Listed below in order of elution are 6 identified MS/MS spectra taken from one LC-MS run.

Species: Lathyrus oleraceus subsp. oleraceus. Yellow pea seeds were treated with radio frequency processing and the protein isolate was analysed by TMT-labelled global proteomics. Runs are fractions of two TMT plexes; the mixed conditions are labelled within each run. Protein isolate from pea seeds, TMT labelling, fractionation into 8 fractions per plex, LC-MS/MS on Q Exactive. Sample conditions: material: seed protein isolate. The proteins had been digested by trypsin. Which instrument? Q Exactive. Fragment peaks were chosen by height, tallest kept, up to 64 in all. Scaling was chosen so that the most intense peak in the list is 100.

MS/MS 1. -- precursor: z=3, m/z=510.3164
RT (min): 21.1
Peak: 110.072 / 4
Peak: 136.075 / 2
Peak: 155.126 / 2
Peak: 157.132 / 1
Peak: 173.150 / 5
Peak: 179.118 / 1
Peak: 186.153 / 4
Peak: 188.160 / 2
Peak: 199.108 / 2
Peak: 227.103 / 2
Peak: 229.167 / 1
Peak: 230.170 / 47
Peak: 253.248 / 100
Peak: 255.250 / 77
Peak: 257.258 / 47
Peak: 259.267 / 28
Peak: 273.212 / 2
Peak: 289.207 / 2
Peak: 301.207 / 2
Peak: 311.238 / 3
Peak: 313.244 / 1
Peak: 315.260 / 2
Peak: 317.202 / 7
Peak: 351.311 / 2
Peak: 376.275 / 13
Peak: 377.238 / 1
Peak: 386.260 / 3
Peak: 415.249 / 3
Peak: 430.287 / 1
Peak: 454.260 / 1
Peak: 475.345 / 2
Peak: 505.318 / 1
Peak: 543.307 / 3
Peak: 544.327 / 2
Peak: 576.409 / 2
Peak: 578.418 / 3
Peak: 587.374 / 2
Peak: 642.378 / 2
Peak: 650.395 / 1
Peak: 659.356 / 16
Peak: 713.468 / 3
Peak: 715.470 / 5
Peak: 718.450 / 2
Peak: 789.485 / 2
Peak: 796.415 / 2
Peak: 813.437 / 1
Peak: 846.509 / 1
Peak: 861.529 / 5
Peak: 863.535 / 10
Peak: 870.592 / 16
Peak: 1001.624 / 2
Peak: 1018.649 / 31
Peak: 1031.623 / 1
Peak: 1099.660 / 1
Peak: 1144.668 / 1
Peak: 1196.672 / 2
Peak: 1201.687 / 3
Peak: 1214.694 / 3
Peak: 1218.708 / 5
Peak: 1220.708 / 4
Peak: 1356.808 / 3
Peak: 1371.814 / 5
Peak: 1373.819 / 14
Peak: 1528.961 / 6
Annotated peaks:
110.07,imm. H
230.17,intact tag
289.21,a1+
317.20,b1+
376.28,y1+
430.29,b2+
544.33,b3+
659.36,b4+
796.42,b5+
870.59,y3+
1099.66,y5+
Best candidate: [TMT6plex]-SINDHK[TMT6plex]K[TMT6plex]
Reliability: probable
Other possibilities: n/a
Order not fixed by the main ion series: none

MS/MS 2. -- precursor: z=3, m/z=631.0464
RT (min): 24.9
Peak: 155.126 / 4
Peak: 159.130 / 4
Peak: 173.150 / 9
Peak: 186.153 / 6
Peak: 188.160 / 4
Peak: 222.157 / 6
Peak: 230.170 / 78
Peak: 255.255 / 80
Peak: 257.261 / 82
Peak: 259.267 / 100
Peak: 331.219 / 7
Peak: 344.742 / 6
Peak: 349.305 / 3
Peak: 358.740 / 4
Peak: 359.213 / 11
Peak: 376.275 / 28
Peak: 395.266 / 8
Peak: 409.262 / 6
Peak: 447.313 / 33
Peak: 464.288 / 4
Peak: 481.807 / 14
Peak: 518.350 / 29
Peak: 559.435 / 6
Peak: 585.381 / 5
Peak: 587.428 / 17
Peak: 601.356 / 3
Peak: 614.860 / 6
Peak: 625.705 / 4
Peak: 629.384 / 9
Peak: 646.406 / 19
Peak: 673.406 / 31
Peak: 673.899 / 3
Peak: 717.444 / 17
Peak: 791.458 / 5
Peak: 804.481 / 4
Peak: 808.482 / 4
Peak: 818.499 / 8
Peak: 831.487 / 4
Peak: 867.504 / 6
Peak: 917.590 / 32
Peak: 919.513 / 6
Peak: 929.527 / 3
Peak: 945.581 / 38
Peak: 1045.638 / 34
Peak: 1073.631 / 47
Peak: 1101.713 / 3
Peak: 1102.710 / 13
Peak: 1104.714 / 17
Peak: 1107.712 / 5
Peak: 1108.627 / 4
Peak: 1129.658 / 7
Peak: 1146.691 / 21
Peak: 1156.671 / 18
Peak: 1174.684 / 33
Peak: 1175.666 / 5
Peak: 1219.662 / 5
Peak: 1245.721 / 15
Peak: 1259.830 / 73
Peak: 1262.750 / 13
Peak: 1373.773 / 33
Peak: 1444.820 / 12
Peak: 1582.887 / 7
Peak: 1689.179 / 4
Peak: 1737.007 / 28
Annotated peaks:
230.17,intact tag
331.22,a1+
358.74,b2++
359.21,b1+
376.28,y1+
409.26,b3++
447.31,y2+
464.29,b4-H2O++
518.35,y3+
629.38,y4-NH3+
646.41,y4+
717.44,y5+
818.50,y6+
929.53,y7-NH3+
945.58,b4+
1045.64,a5+
1073.63,b5+
1146.69,a6+
1156.67,b6-H2O+
1174.68,b6+
1175.67,y9+
1245.72,b7+
1373.77,b8+
1444.82,b9+
Best candidate: [TMT6plex]-EK[TMT6plex]TQQTAQAAK[TMT6plex]
Reliability: confident
Other possibilities: n/a
Order not fixed by the main ion series: none

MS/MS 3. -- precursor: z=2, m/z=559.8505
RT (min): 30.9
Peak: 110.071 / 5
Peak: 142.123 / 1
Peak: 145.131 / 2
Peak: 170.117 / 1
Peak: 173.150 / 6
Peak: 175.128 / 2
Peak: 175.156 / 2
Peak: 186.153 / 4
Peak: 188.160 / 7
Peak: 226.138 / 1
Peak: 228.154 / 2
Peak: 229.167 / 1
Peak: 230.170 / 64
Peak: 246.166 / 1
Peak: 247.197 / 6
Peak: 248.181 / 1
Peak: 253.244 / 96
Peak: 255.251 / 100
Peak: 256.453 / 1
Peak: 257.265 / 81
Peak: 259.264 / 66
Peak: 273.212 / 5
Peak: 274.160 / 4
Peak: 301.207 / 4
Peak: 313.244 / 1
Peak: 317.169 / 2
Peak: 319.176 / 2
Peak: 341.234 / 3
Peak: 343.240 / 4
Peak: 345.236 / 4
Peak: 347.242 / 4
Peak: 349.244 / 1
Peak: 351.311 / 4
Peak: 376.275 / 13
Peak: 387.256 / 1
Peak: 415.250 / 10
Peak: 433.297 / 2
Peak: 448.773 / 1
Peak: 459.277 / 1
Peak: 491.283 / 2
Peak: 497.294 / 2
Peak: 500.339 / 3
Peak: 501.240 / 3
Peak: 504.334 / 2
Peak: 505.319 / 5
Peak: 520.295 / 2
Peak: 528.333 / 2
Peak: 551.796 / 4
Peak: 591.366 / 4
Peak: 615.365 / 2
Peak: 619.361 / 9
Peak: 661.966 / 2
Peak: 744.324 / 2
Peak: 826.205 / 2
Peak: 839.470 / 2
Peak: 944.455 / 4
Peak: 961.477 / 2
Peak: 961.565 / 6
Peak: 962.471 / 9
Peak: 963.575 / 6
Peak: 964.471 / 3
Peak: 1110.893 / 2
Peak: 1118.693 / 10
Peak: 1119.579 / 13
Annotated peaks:
230.17,intact tag
273.21,a1+
301.21,b1+
376.28,y1+
387.26,a2+
415.25,b2+
433.30,y2+
500.34,a3+
504.33,y3+
528.33,b3+
591.37,y4+
615.37,b4+
1118.69,precursor+
Best candidate: [TMT6plex]-ANISAGK[TMT6plex]
Reliability: probable
Other possibilities: n/a
Order not fixed by the main ion series: none

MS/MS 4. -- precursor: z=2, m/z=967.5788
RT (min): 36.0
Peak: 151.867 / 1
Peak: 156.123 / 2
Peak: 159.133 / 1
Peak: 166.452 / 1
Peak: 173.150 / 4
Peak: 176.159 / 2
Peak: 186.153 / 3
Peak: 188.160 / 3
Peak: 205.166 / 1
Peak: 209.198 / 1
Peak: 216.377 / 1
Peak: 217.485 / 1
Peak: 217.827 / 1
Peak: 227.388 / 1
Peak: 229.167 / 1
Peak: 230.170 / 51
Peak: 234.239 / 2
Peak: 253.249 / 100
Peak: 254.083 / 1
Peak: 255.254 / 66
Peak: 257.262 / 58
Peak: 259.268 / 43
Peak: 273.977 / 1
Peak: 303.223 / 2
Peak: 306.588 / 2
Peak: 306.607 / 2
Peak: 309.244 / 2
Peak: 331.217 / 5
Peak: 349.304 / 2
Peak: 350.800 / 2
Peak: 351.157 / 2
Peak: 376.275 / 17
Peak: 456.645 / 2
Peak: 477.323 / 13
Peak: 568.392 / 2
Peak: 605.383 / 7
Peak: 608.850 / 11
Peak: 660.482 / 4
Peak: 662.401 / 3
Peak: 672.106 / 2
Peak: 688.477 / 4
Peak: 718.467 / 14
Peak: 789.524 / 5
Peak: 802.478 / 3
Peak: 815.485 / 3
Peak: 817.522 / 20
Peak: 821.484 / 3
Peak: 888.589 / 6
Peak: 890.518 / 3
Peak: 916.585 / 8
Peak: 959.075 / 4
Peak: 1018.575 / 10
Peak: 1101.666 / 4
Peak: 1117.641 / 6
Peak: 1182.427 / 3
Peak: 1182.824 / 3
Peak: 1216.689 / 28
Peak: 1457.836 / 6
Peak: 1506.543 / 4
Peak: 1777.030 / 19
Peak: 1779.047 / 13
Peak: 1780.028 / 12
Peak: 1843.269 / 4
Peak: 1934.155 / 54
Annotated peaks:
230.17,intact tag
303.22,a1+
331.22,b1+
376.28,y1+
660.48,a2+
688.48,b2+
789.52,a3+
802.48,y10++
815.49,y5-H2O+
817.52,b3+
888.59,a4+
916.59,b4+
959.08,precursor-NH3++
1018.58,y7+
1101.67,b6+
1117.64,y8+
1934.16,precursor+
Best candidate: [TMT6plex]-TK[TMT6plex]EVGQEIQSK[TMT6plex]
Reliability: probable
Other possibilities: n/a
Order not fixed by the main ion series: G5-Q6, E7-S10

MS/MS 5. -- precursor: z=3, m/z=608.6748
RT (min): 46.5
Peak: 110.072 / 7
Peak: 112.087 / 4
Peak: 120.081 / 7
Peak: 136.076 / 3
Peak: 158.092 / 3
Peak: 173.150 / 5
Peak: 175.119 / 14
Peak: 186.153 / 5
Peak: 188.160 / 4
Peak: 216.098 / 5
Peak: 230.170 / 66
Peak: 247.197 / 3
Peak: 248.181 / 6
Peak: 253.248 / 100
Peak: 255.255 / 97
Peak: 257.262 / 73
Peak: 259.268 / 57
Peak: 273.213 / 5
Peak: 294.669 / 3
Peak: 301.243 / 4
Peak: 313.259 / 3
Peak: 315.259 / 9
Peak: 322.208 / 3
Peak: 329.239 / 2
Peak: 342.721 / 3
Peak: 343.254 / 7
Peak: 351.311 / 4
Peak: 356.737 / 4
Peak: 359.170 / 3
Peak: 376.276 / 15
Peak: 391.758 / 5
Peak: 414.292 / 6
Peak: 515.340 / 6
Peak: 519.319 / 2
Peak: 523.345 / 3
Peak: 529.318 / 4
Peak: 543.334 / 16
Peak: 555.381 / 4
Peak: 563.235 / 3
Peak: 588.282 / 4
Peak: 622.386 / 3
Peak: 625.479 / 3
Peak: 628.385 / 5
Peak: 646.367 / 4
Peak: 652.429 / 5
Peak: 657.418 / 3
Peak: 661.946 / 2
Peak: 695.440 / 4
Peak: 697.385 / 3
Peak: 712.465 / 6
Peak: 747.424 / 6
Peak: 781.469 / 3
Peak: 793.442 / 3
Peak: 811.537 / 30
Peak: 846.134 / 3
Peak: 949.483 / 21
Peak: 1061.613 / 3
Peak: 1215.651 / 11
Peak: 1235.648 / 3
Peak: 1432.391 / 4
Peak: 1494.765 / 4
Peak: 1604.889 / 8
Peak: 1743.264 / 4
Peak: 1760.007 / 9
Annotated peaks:
112.09,imm. R-NH3
120.08,imm. F
158.09,y1-NH3+
175.12,y1+
230.17,intact tag
315.26,a1+
343.25,b1+
414.29,b2+
515.34,a3+
543.33,b3+
712.47,y4-CH4SO+
747.42,b5+
811.54,y5-CH4SO+
949.48,b7+
Best candidate: [TMT6plex]-IAEFGSDVPM[Oxidation]K[TMT6plex]R
Reliability: probable
Other possibilities: n/a
Order not fixed by the main ion series: F4-G5, S6-D7, V8-K11

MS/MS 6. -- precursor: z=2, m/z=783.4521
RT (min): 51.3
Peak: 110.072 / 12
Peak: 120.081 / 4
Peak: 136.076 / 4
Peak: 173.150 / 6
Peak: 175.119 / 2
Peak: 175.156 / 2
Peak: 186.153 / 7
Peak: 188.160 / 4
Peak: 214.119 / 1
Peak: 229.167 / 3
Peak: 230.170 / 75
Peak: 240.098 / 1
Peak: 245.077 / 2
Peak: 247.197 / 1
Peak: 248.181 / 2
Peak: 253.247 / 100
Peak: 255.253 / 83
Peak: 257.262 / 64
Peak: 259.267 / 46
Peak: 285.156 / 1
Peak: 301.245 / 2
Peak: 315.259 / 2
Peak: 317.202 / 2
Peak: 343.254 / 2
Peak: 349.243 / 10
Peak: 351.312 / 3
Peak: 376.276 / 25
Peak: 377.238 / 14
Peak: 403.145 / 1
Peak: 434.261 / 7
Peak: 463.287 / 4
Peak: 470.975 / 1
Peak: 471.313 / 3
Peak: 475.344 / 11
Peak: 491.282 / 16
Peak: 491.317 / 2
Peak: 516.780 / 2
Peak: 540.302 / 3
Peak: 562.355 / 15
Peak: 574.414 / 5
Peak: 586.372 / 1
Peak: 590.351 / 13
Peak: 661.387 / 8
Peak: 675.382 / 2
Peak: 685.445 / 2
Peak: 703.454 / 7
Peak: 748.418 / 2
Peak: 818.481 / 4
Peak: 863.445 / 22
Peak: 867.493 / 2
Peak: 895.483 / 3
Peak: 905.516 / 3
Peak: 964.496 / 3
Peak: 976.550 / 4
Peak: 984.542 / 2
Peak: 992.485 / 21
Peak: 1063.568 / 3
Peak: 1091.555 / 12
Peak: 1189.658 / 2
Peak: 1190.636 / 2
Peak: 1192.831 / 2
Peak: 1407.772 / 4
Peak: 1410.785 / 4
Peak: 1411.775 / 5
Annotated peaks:
120.08,imm. F
214.12,int GGV
230.17,intact tag
285.16,int GGVA
349.24,a1+
376.28,y1+
377.24,b1+
403.15,int ASDE
434.26,b2+
463.29,a3+
475.34,y2+
491.28,b3+
562.36,a4+
574.41,y3+
590.35,b4+
661.39,b5+
685.45,y4-H2O+
703.45,y4+
748.42,b6+
818.48,y5+
863.45,b7+
905.52,y6+
964.50,a8+
976.55,y7+
992.49,b8+
1063.57,a9+
1091.56,b9+
1189.66,y10+
1190.64,b10+
Best candidate: [TMT6plex]-FGGVASDEVVK[TMT6plex]
Reliability: confident
Other possibilities: n/a
Order not fixed by the main ion series: none